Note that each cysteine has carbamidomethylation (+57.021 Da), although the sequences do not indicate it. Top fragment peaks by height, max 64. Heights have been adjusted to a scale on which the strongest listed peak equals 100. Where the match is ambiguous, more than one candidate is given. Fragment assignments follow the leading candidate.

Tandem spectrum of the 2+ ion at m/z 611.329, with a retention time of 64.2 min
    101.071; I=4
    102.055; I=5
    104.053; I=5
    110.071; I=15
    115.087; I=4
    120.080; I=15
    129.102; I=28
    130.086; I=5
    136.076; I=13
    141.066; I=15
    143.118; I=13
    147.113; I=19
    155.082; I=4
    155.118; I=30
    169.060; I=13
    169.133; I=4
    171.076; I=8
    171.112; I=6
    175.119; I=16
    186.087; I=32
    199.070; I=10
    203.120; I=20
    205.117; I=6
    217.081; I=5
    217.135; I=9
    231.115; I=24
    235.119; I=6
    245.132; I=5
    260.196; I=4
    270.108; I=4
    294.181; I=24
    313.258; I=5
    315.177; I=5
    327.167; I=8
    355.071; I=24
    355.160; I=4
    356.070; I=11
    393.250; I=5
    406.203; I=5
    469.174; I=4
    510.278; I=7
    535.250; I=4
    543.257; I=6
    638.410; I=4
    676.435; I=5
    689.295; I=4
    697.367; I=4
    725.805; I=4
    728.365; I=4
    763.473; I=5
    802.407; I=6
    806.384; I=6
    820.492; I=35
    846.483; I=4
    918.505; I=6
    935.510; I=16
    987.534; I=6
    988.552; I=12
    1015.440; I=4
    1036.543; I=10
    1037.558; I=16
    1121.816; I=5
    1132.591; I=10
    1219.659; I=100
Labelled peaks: 147.11 y1+, 294.18 y2+, 393.25 y3+, 676.44 y6+, 763.47 y7+, 820.49 y8+, 935.51 y9+, 186.09 b2+, 129.10 y1-H2O+, 130.09 y1-NH3+, 510.28 y10-NH3++, 1132.59 y11-H2O+, 169.06 b2-NH3+, 270.11 b3-NH3+, 120.08 imm. F
Proposed sequence: ANTDGSGLLVFK (confidence 99%)
Formula: C54H88N14O18 | Intensity explained: 31% | Bonds covered: 8 of 11 | Protein's organism: Drosophila melanogaster | Measured neutral mass: 1220.643 Da

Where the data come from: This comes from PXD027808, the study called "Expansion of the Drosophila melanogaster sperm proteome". Sample origin: Drosophila melanogaster. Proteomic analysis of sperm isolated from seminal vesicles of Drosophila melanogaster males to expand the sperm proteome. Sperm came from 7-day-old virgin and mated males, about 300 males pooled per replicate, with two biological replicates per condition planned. Sample conditions: strain: w1118; material: sperm from seminal vesicles; time: 7 days old; medium: cornmeal medium. Digest: trypsin. Run on Q Exactive.